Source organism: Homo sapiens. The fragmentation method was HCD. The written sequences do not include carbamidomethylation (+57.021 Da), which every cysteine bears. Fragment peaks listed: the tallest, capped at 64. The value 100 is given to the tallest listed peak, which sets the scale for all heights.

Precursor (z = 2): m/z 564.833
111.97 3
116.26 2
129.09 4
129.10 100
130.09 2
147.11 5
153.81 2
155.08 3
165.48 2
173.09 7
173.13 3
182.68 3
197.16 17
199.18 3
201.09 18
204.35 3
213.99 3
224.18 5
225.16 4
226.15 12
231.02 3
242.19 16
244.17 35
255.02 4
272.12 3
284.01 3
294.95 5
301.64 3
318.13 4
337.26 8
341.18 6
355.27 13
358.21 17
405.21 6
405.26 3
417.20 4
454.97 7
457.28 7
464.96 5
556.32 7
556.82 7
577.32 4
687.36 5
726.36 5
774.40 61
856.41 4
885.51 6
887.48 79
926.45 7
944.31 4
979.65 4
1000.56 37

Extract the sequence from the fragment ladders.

Given a precursor m/z of 564.833 and a charge of 2+, the neutral mass equals 1127.651 Da.

y series from the C-terminal end, starting value H2O + H+ (19.018):
y1 147.11: +128.09 = K
y2 244.17: +97.06 = P
y3 358.21: +114.04 = N
y4 457.28: +99.07 = V
y6 687.36: +230.08 = a gap that fits E + T (order open)
y7 774.40: +87.04 = S
y8 887.48: +113.08 = L/I
y9 1000.56: +113.08 = L/I
How far from the last y ion to MH+? 128.10 = K

b series | from N-terminus | start H+ (1.007):
b2 242.19: +241.18 = a gap that fits K + L/I (order open)
b3 355.27: +113.08 = L/I
b ion 885.51: +530.24 = an unresolved gap
The whole peptide (MH+ - H2O) lies 225.14 above the last b ion, matching a gap that fits K + P (order open)

That gives KLLS[230.08]VNPK; these steps do not settle the rest. Any L could be I.

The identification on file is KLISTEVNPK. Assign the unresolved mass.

The gap of 230.08 is TE, calculated 230.090.
The peptide's calculated mass is 1127.655 Da.

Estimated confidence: confident, 99%
Labelled peaks: 129.10 -> y1-H2O, 130.09 -> y1-NH3, 147.11 -> y1, 224.18 -> b2-H2O, 225.16 -> b2-NH3, 226.15 -> y2-H2O, 242.19 -> b2, 244.17 -> y2, 337.26 -> b3-H2O, 341.18 -> y3-NH3, 355.27 -> b3, 358.21 -> y3, 417.20 -> internal-STEV, 457.28 -> y4, 556.32 -> parent-NH3++, 687.36 -> y6, 774.40 -> y7, 885.51 -> b8, 887.48 -> y8, 1000.56 -> y9